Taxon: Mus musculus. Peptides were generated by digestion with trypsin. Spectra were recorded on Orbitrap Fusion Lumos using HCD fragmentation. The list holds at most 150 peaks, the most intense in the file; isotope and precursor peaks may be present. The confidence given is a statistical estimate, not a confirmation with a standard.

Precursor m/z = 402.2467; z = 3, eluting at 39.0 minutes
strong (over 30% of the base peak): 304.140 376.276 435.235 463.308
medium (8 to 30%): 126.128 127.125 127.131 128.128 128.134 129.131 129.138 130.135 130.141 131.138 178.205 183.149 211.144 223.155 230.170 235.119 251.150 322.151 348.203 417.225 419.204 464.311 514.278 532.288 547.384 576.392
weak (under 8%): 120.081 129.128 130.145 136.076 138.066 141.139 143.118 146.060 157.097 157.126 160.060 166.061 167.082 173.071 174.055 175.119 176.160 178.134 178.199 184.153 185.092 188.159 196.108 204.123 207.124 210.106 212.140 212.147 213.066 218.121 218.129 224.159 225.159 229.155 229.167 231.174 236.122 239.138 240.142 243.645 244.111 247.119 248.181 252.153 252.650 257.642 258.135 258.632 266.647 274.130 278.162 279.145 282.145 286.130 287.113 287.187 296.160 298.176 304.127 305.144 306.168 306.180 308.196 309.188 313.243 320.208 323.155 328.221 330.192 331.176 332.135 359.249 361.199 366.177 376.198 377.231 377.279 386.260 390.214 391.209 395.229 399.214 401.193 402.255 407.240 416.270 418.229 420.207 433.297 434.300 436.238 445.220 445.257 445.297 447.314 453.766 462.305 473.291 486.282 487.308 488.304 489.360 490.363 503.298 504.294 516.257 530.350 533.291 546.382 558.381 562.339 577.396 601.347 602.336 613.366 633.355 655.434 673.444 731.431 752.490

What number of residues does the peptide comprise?
The peptide has 9 residues.

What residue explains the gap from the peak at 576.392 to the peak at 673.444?
The distance between the peaks is 97.052, which fits the residue mass of proline (P), 97.053.

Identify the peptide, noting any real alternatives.
SPHLPPLSK[TMT6plex]
Estimated confidence: very high

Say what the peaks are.
126.128 = reporter | 127.125 = reporter | 127.131 = reporter | 128.128 = reporter | 128.134 = reporter | 129.128 = reporter | 129.131 = reporter | 129.138 = reporter | 130.135 = reporter | 130.141 = reporter | 130.145 = reporter | 131.138 = reporter | 157.097 = a2 | 167.082 = b2-H2O | 183.149 = int LP-CO | 184.153 = int LP-CO 13C | 185.092 = b2 | 207.124 = int PH-CO | 211.144 = int LP | 212.147 = int LP 13C | 218.121 = b4 2+ | 223.155 = y2-H2O 2+ | 230.170 = tag ion | 231.174 = tag ion 13C | 235.119 = int PH | 236.122 = int PH 13C | 251.150 = int HL | 252.153 = int HL 13C | 257.642 = b5-H2O 2+ | 266.647 = b5 2+ | 298.176 = int PLS | 304.140 = b3-H2O | 305.144 = b3-H2O 13C | 306.168 = b6-H2O 2+ | 308.196 = int LPP | 322.151 = b3 | 323.155 = b3 13C | 328.221 = y4-H2O 2+ | 348.203 = int PHL | 359.249 = y1-NH3 | 376.276 = y1 | 377.279 = y1 13C | 395.229 = int PPLS | 407.240 = a4 | 417.225 = b4-H2O | 418.229 = b4-H2O 13C | 435.235 = b4 | 436.238 = b4 13C | 445.257 = int PHLP | 445.297 = y2-H2O | 463.308 = y2 | 464.311 = y2 13C | 504.294 = a5 | 514.278 = b5-H2O | 532.288 = b5 | 533.291 = b5 13C | 558.381 = y3-H2O | 576.392 = y3 | 577.396 = y3 13C | 655.434 = y4-H2O | 673.444 = y4 | 752.490 = y5-H2O

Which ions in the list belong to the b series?
b2, b3, b4 and b5.

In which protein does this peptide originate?
OCIA domain-containing protein 2 (Ociad2, Q9D8W7), residues 13 to 21.